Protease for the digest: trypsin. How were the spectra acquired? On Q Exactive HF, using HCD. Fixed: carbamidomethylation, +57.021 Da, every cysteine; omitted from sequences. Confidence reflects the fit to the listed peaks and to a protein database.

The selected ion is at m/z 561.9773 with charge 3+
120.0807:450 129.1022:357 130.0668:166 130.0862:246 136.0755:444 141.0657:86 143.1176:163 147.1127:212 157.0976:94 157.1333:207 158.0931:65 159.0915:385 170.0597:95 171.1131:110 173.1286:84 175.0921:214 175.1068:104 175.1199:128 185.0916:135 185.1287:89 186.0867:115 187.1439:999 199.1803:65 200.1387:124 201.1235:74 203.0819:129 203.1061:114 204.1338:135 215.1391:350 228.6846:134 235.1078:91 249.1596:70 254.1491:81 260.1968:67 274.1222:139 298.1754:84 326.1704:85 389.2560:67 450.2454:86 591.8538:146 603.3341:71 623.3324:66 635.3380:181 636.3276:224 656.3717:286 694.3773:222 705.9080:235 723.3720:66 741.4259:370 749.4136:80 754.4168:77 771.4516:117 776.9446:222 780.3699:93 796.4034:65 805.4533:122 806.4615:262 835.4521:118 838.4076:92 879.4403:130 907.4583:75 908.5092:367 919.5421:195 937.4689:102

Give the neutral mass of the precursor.
It comes to 1682.910 Da, via (m/z − 1.00728) × 3.

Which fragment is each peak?
y(1)+ +R (175.1199), y(6)+ (771.4516), y(10)++ (591.8538), y(11)++ +E (656.3717), y(12)++ +V (705.9080), y(13)++ +A (741.4259), y(14)++ +A (776.9446), b(2)+ +MA (203.0819), b(3)+ +A (274.1222), y(1)-NH3+ (158.0931), y(6)-NH3+ (754.4168), a(2)+ (175.0921)

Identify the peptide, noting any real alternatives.
MAAVEANLLPETLRR (prob. 0.99)

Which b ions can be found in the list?
b2 and b3.

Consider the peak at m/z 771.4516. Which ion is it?
Assignment for m/z 771.4516: y(6)+, i.e. the last 6 residues (PETLRR), charge 1+.

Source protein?
Serpin domain-containing protein (LOC396684, F1SCC7), residues 315 to 329.

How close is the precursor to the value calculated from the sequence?
Referenced to the computed m/z of 561.9785, the error is -2.2 ppm.